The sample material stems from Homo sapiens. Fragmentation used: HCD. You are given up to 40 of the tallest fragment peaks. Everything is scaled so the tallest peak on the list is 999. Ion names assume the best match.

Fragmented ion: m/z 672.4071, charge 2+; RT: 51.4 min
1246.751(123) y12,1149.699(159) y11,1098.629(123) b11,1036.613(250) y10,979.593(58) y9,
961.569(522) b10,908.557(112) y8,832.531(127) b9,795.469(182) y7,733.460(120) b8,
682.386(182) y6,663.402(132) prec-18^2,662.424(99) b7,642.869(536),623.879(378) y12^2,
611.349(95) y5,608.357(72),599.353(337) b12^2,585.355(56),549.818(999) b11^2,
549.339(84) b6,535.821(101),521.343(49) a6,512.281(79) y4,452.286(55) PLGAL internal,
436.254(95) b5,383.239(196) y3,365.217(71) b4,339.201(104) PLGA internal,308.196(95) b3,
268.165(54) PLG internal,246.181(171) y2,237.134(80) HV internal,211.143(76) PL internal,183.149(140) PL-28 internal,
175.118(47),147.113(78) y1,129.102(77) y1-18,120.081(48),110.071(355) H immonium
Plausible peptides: {"PPLGALLAVEHVK": "near certain"}
Modified residues: none | Formula: C63H106N16O16 | Calculated mass: 1342.7973 Da | Explained intensity: 87% | Species: Homo sapiens | Observed mass: 1342.800 Da